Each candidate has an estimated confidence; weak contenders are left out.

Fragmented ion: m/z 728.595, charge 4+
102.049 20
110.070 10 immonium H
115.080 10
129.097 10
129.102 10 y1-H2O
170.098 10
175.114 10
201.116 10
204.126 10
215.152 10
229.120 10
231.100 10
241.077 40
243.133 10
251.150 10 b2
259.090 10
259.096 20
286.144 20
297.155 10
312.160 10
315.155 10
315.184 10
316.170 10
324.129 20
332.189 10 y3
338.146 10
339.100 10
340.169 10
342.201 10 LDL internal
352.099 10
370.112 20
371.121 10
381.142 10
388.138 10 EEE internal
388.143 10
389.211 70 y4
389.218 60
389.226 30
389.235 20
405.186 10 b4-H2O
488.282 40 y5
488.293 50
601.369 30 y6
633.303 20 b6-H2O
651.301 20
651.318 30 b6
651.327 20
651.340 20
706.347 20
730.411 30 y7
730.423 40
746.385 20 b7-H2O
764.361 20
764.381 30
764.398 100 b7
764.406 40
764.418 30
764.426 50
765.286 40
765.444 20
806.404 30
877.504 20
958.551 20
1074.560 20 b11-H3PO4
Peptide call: HLGDLDLLGS(+79.97)AGS(+79.97)GLEEEEVELVGQGK - 90%
Elemental formula: C117H193N31O51P2; Theoretical neutral mass: 2910.2937 Da; Intensity explained: 31%; Bond coverage: 8 of 26; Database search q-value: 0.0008; Source protein: 1,4-alpha-glucan branching enzyme (CHLRE_08g373450v5, A0A2K3DHJ2); Protein positions: 220-246; Measured neutral mass: 2910.351 Da; Residues whose order the peaks leave open: H1-L2, G3-D6, L8-V20, Q25-K27

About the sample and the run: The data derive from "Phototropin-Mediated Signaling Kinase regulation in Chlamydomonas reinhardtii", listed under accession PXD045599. The sample originates from Chlamydomonas reinhardtii. The protease used was trypsin. MS used: TripleTOF 5600.